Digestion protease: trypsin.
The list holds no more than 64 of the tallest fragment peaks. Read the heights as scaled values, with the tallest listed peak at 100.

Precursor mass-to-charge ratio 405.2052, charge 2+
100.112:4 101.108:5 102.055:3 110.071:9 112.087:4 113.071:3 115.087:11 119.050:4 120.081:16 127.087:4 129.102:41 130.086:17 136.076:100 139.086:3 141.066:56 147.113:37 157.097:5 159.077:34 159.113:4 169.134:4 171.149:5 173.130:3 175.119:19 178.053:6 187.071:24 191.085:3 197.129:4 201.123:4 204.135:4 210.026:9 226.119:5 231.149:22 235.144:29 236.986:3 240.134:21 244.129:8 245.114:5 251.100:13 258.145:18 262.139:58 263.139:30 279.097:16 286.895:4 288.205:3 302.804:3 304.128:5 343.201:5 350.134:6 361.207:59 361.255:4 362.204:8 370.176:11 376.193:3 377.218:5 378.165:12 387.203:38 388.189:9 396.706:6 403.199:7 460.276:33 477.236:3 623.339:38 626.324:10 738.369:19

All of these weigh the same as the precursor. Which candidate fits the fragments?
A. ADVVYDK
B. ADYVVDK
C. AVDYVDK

B (ADYVVDK).

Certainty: 99%
Identified fragments: 147.113 is y1; 262.139 is y2; 361.207 is y3; 460.276 is y4; 623.339 is y5; 738.369 is y6; 187.071 is b2; 350.134 is b3; 129.102 is y1-H2O; 130.086 is y1-NH3; 244.129 is y2-H2O; 245.114 is y2-NH3; 343.201 is y3-H2O; 159.077 is a2; 235.144 is YV-CO internal; 251.100 is DY-CO internal; 263.139 is YV internal; 279.097 is DY internal; 362.204 is YVV internal; 378.165 is DYV internal; 477.236 is DYVV internal; 101.108 is Imm-K; 136.076 is Imm-Y